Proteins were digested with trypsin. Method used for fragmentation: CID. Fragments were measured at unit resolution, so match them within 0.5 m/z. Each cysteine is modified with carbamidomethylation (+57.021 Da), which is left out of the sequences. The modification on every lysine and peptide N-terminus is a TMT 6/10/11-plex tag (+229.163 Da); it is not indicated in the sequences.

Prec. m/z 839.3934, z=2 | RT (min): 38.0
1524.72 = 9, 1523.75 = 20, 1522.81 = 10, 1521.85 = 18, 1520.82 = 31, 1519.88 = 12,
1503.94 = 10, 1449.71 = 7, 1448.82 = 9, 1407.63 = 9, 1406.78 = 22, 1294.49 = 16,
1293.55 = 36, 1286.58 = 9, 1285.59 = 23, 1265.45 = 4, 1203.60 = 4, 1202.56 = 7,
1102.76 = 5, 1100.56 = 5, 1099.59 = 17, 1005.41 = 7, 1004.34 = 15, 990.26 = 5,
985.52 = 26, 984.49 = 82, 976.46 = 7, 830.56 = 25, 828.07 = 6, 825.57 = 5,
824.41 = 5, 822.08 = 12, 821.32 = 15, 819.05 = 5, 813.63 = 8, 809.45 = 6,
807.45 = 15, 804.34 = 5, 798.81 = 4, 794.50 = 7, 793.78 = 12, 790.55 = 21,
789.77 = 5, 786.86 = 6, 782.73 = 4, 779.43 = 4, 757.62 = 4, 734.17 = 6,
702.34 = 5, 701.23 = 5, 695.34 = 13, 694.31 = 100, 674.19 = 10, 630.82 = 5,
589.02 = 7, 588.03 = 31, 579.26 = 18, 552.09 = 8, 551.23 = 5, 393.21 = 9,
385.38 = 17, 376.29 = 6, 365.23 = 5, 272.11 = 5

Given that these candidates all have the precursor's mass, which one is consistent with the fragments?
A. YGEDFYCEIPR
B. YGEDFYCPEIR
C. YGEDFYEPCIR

A, that is, YGEDFYCEIPR. Matched b and y ions stand at 13 for A, 9 for B and 9 for C.

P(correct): 99%
Identified fragments: 272.11 y2, 365.23 a1, 385.38 y3, 393.21 b1, 551.23 a3, 579.26 b3, 674.19 y5, 694.31 b4, 695.34 b4 iso1, 830.56 prec-18^2, 976.46 a6, 984.49 y7, 985.52 y7 iso1, 1004.34 b6, 1005.41 b6 iso1, 1099.59 y8, 1100.56 y8 iso1, 1285.59 y10, 1286.58 y10 iso1, 1293.55 b8, 1294.49 b8 iso1, 1406.78 b9, 1407.63 b9 iso1, 1503.94 b10